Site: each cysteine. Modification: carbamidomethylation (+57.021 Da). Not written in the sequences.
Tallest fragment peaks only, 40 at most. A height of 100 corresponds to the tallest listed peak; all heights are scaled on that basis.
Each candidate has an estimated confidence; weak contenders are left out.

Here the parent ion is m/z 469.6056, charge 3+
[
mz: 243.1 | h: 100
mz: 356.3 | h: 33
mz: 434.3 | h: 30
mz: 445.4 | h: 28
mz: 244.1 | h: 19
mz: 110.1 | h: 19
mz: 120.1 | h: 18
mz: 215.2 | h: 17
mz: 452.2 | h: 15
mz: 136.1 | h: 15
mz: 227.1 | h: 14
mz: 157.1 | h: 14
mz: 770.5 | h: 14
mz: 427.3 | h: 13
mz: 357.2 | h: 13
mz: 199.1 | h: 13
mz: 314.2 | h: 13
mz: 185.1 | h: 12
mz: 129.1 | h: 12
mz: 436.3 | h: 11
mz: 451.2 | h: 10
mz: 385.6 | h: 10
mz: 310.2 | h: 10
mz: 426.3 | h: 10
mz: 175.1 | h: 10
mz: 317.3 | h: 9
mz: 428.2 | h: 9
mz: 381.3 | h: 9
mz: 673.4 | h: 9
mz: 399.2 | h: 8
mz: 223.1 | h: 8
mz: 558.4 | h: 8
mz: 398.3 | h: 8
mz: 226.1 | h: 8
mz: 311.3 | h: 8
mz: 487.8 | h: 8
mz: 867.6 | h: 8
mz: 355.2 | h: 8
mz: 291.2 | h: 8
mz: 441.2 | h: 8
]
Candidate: ALELLPPDIQAAR
Estimated confidence: high
Matched intensity: 31% | Backbone bonds with an ion: 10 of 12 | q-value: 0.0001 | Residues the ladder does not order: A1-L2
Annotated peaks:
[
mz: 243.1 | h: 100 | ann: none
mz: 356.3 | h: 33 | ann: none
mz: 434.3 | h: 30 | ann: y8(2+)
mz: 445.4 | h: 28 | ann: y4
mz: 244.1 | h: 19 | ann: none
mz: 110.1 | h: 19 | ann: none
mz: 120.1 | h: 18 | ann: none
mz: 215.2 | h: 17 | ann: none
mz: 452.2 | h: 15 | ann: none
mz: 136.1 | h: 15 | ann: none
mz: 227.1 | h: 14 | ann: none
mz: 157.1 | h: 14 | ann: a2 or y1-H2O
mz: 770.5 | h: 14 | ann: y7
mz: 427.3 | h: 13 | ann: b4
mz: 357.2 | h: 13 | ann: none
mz: 199.1 | h: 13 | ann: none
mz: 314.2 | h: 13 | ann: b3
mz: 185.1 | h: 12 | ann: b2
mz: 129.1 | h: 12 | ann: none
mz: 436.3 | h: 11 | ann: none
mz: 451.2 | h: 10 | ann: none
mz: 385.6 | h: 10 | ann: y7(2+)
mz: 310.2 | h: 10 | ann: none
mz: 426.3 | h: 10 | ann: none
mz: 175.1 | h: 10 | ann: y1
mz: 317.3 | h: 9 | ann: y3
mz: 428.2 | h: 9 | ann: none
mz: 381.3 | h: 9 | ann: none
mz: 673.4 | h: 9 | ann: y6
mz: 399.2 | h: 8 | ann: none
mz: 223.1 | h: 8 | ann: y4(2+)
mz: 558.4 | h: 8 | ann: y5
mz: 398.3 | h: 8 | ann: none
mz: 226.1 | h: 8 | ann: none
mz: 311.3 | h: 8 | ann: none
mz: 487.8 | h: 8 | ann: none
mz: 867.6 | h: 8 | ann: y8
mz: 355.2 | h: 8 | ann: none
mz: 291.2 | h: 8 | ann: none
mz: 441.2 | h: 8 | ann: none
]

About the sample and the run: Organism: Toxoplasma gondii. Digest: trypsin. The peptides were measured on Orbitrap Eclipse. Low-resolution MS/MS; allow 0.5 m/z on fragment masses.